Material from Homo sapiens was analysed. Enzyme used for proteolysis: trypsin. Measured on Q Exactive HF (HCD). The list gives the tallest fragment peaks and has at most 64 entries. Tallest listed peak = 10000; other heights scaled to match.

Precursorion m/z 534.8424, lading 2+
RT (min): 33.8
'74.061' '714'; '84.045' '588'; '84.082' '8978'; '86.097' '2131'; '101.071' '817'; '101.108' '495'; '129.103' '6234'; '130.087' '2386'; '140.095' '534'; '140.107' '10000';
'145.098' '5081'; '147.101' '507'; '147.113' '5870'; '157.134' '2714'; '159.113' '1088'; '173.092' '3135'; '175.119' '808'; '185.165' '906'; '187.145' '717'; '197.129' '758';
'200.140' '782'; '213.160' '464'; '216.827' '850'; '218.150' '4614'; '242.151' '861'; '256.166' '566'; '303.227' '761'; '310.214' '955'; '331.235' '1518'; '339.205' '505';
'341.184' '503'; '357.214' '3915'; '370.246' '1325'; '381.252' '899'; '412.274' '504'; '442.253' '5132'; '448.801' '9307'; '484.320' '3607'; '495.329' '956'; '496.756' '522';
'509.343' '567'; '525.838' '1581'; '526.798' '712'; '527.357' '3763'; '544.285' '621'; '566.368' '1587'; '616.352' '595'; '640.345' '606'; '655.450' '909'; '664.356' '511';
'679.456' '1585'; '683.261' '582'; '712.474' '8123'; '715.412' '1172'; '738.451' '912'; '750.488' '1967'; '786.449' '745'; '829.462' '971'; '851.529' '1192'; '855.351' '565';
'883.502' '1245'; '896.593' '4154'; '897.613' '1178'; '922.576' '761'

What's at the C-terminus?
Residue: lysine (K).

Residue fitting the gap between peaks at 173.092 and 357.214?
Taking the difference yields 184.122, in agreement with lysine (K) with propionylation, residue mass 184.121.

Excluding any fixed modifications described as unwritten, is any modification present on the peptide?
Reportable modification: yes; propionylation on K3.

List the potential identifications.
TAK(+56.03)GKPVLAK (fairly confident)

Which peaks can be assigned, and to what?
- a1, 74.061
- immonium K-NH3, 84.082
- immonium L/I, 86.097
- immonium K, 101.108
- y1-H2O, 129.103
- y1-NH3, 130.087
- a2, 145.098
- y1, 147.113
- b2, 173.092
- int VL-CO, 185.165
- int PV, 197.129
- y2-H2O, 200.140
- int VL, 213.160
- y2, 218.150
- int K(+56.03)G, 242.151
- int AK(+56.03), 256.166
- int PVL, 310.214
- y3, 331.235
- b3-H2O, 339.205
- b3, 357.214
- int K(+56.03)GK, 370.246
- int PVLA, 381.252
- y8 2+, 448.801
- y9 2+, 484.320
- precursor-H2O 2+, 525.838
- y5, 527.357
- y6, 655.450
- y7, 712.474
- b7, 738.451
- b8, 851.529
- y8, 896.593
- b9, 922.576

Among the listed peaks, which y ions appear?
y1, y2, y3, y5, y6, y7, y8 and y9.

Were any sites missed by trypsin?
Missed sites: 0.

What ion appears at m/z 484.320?
The peak at m/z 484.320 belongs to y9 2+, i.e. the last 9 residues (AKGKPVLAK), charge 2+.